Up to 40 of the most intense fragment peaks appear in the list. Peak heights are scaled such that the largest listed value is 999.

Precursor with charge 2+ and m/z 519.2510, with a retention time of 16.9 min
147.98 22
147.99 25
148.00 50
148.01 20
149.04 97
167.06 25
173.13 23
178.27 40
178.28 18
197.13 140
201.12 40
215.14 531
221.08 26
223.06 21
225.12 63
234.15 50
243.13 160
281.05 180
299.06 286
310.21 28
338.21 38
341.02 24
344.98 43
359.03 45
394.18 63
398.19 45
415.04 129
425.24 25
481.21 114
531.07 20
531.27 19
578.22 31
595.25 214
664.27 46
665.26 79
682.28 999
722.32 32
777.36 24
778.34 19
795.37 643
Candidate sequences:
* EIISNSC[+57.0215]SK	confident
Modified residues: carbamidomethylation on C7
Molecular formula: C41H72N12O17S
Calculated monoisotopic mass: 1036.4859 Da
Error: +1.5 ppm
Share of listed intensity explained: 71%
Bonds covered: 6 of 8
Source protein: Rho GTPase-activating protein SYDE2 (SYDE2, Q5VT97)
Residues: 647-655
Protein's organism: Homo sapiens
Observed mass: 1036.487 Da
Fragment assignments:
- internal IS-CO, 173.13
- internal IS, 201.12
- a2, 215.14
- b2-H2O, 225.12
- y2, 234.15
- b2, 243.13
- b3-H2O, 338.21
- y3, 394.18
- y7²⁺, 398.19
- b4-H2O, 425.24
- y4, 481.21
- y5-NH3, 578.22
- y5, 595.25
- y6-H2O, 664.27
- y6-NH3, 665.26
- y6, 682.28
- y7-H2O, 777.36
- y7-NH3, 778.34
- y7, 795.37

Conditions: Species listed for the study: Homo sapiens and Mus musculus. Experimental condition: genotype: JMJD5 wild type. Digest: trypsin. Instrument and fragmentation method: Orbitrap Fusion Lumos, HCD.